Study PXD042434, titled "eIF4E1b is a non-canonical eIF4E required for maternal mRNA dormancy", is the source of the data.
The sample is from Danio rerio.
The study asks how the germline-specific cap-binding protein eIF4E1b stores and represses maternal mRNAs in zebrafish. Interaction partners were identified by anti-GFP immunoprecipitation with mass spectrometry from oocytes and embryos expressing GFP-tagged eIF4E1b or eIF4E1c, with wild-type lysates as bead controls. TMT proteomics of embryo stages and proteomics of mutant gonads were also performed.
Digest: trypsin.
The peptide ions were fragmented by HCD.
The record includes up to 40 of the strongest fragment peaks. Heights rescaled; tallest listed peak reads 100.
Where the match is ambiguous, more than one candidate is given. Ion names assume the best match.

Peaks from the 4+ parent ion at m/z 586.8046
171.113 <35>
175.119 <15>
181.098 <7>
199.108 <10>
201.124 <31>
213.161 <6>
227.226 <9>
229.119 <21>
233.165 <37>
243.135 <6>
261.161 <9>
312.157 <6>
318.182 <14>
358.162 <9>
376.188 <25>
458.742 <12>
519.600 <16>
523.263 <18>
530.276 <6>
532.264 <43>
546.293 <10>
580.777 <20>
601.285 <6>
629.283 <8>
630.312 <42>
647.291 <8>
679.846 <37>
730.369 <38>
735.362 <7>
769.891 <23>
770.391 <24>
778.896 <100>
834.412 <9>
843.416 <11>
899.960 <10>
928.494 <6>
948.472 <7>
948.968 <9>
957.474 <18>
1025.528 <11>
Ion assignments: y1 175.119, y4 532.264, y5 647.291, y7^2 458.742, y8^2 523.263, y9^2 580.777, y10^2 630.312, y11^2 679.846, y12^2 730.369, y13^2 778.896, y13^3 519.600, y14^2 843.416, y15^2 899.960, y16^2 957.474, b2 171.113, b3 318.182, b5 546.293, y13-18^2 769.891, y13-17^2 770.391, y14-18^2 834.412, y16-18^2 948.472, y16-17^2 948.968, internal PT-18 181.098, internal PT 199.108, internal TV 201.124, internal ID 229.119, internal FI-28 233.165, internal LE 243.135, internal FI 261.161, internal DLE 358.162, internal FID 376.188
Top hit: AVFIDLEPTVVDEIRN(deam)GHYR (0.98)
PTMs: deamidation on N16; Formula: C105H162N28O33; Calculated mass: 2343.1859 Da; Precursor error: +1.4 ppm; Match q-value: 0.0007; From protein: Tubulin, alpha 4 like isoform X1 (tuba4l, A0AC58H0C5); Position in protein: 71-90